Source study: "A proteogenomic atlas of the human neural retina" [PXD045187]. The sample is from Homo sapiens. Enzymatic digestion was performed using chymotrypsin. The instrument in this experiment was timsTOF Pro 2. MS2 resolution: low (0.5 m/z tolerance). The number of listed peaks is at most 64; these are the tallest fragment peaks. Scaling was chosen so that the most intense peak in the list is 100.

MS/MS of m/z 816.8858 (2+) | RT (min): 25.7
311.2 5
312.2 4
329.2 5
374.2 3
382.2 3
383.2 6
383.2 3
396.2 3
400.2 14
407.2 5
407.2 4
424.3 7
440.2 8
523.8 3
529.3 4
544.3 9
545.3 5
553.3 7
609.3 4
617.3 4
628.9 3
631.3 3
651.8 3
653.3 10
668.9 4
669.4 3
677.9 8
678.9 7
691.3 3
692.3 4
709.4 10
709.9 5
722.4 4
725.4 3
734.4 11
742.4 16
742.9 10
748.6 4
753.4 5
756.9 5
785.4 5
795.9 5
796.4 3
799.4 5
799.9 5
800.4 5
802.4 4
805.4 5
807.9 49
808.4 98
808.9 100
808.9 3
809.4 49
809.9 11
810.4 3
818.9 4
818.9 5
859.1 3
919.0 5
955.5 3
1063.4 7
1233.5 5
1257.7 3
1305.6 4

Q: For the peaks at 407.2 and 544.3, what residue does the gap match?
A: The interval measures 137.1 and matches histidine (H), residue mass 137.1.

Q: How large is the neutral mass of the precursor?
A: Result 1631.757 Da; calc: (m/z − 1.00728) × 2.

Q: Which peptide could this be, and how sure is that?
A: QSIAGLEENFHKEM 0.99

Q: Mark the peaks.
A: y3 +KEM at 407.2; y4 +H at 544.3; y5 +F at 691.3; y6 +N at 805.4; y8 +EE at 1063.4; y10 +GL at 1233.5; y10^2 at 617.3; y12^2 +IA at 709.4; b3 +QSI at 329.2; b4 +A at 400.2; b12^2 at 677.9; b13^2 +E at 742.4; b3-H2O at 311.2; b4-H2O at 382.2; b4-NH3 at 383.2; b5-NH3 at 440.2; b6-NH3 at 553.3; parent-H2O^2 at 807.9; y4 13C at 545.3

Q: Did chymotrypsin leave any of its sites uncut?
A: 2 altogether: after L6 and F10.

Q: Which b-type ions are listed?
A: b3, b4, b12 and b13.

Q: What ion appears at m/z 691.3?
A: You are looking at y5 at m/z 691.3, which corresponds to the last 5 residues (FHKEM), charge 1+.